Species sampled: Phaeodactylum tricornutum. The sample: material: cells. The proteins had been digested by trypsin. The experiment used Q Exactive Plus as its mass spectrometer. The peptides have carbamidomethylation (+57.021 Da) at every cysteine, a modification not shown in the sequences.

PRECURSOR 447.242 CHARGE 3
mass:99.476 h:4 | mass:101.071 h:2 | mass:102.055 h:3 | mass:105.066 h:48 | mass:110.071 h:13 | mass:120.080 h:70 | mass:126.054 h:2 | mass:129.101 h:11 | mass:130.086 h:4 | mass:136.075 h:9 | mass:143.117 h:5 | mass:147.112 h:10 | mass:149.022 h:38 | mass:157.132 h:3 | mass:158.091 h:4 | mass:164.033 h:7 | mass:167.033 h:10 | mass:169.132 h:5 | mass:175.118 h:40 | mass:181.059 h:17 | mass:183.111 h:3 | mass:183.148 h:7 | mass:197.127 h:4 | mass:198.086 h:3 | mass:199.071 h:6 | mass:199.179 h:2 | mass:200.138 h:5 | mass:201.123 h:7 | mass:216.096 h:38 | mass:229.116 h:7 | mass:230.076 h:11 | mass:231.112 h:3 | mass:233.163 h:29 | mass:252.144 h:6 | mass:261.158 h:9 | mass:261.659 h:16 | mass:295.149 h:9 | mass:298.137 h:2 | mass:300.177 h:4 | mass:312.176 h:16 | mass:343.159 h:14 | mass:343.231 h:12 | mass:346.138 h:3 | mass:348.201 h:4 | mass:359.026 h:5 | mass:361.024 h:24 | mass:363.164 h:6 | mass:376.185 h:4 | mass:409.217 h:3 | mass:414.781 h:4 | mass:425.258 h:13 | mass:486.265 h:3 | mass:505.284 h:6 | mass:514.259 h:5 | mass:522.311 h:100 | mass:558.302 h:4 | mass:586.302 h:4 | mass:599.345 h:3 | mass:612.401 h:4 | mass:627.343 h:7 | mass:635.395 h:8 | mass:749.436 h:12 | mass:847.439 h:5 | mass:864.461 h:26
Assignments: 175.118 y1, 312.176 y2, 425.258 y3, 522.311 y4, 261.659 y4 2+, 635.395 y5, 749.436 y6, 864.461 y7, 216.096 b2, 363.164 b3, 158.091 y1-NH3, 295.149 y2-NH3, 505.284 y4-NH3, 847.439 y7-NH3, 198.086 b2-H2O, 199.071 b2-NH3, 346.138 b3-NH3, 201.123 internal-LD-CO, 229.116 internal-LD, 230.076 internal-DN, 233.163 internal-FL-CO, 261.158 internal-FL, 343.159 internal-LDN, 348.201 internal-PIH, 376.185 internal-FLD, 101.071 imm. Q, 110.071 imm. H, 120.080 imm. F
Interpretation: SQFLDNLPIHR
Probability correct: 0.99
Modifications: none
Formula: C60H94N18O17
Theoretical neutral mass: 1338.7044 Da
Species: Phaeodactylum tricornutum
Measured neutral mass: 1338.704 Da